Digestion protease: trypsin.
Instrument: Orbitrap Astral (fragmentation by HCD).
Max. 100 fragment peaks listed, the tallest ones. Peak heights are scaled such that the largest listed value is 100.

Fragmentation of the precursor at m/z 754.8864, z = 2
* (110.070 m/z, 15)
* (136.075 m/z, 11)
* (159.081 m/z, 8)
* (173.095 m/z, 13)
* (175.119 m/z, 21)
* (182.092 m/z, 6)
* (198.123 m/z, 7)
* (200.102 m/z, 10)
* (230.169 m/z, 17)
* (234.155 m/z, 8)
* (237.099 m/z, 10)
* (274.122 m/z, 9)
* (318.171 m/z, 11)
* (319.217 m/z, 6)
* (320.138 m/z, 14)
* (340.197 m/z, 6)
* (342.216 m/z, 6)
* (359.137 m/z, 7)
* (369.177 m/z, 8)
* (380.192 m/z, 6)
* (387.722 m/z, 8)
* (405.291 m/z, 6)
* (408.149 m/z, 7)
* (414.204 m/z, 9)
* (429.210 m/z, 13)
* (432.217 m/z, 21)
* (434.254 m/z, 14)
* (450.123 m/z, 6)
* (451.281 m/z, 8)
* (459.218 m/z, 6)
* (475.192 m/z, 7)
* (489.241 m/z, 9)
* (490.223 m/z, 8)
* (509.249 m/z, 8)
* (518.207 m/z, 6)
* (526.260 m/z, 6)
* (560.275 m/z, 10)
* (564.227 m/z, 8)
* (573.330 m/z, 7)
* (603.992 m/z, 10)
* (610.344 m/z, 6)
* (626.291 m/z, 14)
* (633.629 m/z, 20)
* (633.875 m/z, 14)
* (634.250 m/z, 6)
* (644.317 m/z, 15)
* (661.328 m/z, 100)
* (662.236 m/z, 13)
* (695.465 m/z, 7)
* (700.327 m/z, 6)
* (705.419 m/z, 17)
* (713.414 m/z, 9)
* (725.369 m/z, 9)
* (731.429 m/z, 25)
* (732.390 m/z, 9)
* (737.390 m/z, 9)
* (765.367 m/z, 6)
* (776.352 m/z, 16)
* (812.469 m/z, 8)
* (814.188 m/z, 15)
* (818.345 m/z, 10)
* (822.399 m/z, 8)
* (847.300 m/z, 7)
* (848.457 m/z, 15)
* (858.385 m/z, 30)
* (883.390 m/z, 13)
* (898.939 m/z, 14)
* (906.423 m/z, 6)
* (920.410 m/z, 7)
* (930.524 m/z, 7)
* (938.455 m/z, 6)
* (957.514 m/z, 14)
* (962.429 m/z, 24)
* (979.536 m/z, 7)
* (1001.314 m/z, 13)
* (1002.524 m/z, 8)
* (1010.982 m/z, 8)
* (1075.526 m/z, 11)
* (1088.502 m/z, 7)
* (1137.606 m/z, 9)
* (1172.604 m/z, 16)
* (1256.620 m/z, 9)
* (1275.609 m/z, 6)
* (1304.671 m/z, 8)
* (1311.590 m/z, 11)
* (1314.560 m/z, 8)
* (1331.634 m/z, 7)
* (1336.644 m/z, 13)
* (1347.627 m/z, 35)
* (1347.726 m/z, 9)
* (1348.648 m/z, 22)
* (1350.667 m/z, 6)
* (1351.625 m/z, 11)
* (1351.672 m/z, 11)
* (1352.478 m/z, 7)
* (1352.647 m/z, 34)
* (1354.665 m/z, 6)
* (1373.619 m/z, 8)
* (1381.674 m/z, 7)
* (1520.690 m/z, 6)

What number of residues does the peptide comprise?
A total of 10 residues.

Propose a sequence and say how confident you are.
{"[TMTpro]-EIWDTAGQER": "confident"}

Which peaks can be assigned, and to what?
- 175.12: y1
- 414.20: y3-H2O
- 432.22: y3
- 434.25: b1
- 489.24: y4
- 560.28: y5
- 661.33: y6
- 705.42: a3
- 776.35: y7
- 848.46: b4
- 962.43: y8
- 1002.52: b6-H2O
- 1075.53: y9